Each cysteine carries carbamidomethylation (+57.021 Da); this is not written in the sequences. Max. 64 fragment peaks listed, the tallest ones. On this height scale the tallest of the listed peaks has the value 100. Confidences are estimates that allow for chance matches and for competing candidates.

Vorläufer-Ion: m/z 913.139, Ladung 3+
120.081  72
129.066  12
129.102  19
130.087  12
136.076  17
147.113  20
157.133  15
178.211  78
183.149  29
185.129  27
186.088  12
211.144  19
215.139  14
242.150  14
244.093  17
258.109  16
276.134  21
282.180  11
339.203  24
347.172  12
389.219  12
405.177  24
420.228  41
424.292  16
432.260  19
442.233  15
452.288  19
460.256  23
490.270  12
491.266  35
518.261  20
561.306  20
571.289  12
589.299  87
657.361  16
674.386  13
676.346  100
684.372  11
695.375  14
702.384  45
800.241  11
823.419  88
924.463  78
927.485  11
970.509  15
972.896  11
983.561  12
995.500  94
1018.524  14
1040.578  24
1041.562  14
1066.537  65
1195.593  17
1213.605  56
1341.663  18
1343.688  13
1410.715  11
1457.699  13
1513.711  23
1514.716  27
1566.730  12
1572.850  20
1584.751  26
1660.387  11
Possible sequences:
- ALFGAEIPIAGIAGDQFAATFGQACLK, 0.99
Formula: C125H193N31O36S; Intensity explained: 80%; Bond coverage: 19 of 26; Observed mass: 2736.395 Da; Order taken from the database: A1-L2, F3-G4, P8-A10, G14-D15, G22-Q23, C25-L26
What each peak is:
- imm F, 120.081
- int(GA), 129.066
- y1-H2O, 129.102
- y1-NH3, 130.087
- y1, 147.113
- a2, 157.133
- int(IP-CO), 183.149
- b2, 185.129
- int(GQ), 186.088
- int(IP), 211.144
- int(IAG), 242.150
- int(DQ), 244.093
- int(GAE), 258.109
- int(QF), 276.134
- int(PIA), 282.180
- int(PIAG), 339.203
- int(QFA), 347.172
- b4, 389.219
- int(FGAE), 405.177
- y3, 420.228
- a5, 432.260
- int(PIAGI), 452.288
- b5, 460.256
- y4, 491.266
- a6, 561.306
- b6-H2O, 571.289
- b6, 589.299
- a7, 674.386
- y6, 676.346
- b7-H2O, 684.372
- b7, 702.384
- y7, 823.419
- y8, 924.463
- b10, 983.561
- y9, 995.500
- y20²⁺, 1018.524
- b11, 1040.578
- y10, 1066.537
- y11-H2O, 1195.593
- y11, 1213.605
- y12, 1341.663
- y14, 1513.711
- y14 iso1, 1514.716
- y15-H2O, 1566.730
- y15, 1584.751

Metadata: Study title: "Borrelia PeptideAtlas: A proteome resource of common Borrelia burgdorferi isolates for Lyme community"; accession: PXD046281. The sample analysed here came from Borreliella burgdorferi.